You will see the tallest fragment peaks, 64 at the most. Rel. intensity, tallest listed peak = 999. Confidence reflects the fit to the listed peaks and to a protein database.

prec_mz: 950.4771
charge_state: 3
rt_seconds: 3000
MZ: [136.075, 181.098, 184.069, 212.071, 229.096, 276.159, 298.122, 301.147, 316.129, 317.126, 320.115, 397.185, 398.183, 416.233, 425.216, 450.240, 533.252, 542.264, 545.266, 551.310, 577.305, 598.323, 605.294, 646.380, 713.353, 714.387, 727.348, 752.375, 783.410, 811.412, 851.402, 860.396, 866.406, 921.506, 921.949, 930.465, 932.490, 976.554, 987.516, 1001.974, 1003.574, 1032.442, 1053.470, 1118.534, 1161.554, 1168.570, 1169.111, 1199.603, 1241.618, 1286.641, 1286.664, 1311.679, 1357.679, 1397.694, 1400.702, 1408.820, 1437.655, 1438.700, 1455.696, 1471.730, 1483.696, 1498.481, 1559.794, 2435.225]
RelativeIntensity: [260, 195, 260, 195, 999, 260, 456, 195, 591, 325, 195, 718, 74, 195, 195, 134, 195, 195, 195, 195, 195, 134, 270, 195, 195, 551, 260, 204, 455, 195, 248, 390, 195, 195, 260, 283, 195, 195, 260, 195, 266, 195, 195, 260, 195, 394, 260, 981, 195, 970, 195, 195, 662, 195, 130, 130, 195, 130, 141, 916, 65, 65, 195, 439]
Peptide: NNSVVTDFLQFLNASPTAFHAVEEAK [good]
Mods: none
Calculated mass: 2848.4032 Da
Precursor mass error: +2.2 ppm
Backbone bonds with an ion: 11 of 25
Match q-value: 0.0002
From protein: Aspartyl aminopeptidase isoform X2 (E5676_scaffold350G00730, A0A5D3BIF8)
Protein positions: 11-36
Precursor neutral mass: 2848.409 Da
Peak annotations: 212.071 b(2)-NH3 | 229.096 b(2) | 316.129 b(3) | 397.185 b(4)-H2O | 727.348 y(14)-H2O++ | 783.410 y(7) | 860.396 b(8)-NH3 | 921.949 y(17)-NH3++ | 930.465 y(8) | 1118.534 b(10) | 1168.570 y(21)++ | 1199.603 y(11) | 1286.641 y(12) | 1357.679 y(13) | 1471.730 y(14) | 2435.225 y(22)

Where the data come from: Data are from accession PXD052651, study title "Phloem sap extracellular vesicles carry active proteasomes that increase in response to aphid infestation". Source species: Cucumis melo var. momordica. Sample conditions: material: phloem sap extracellular vesicles. Proteolysis: trypsin. Measured on TripleTOF 5600.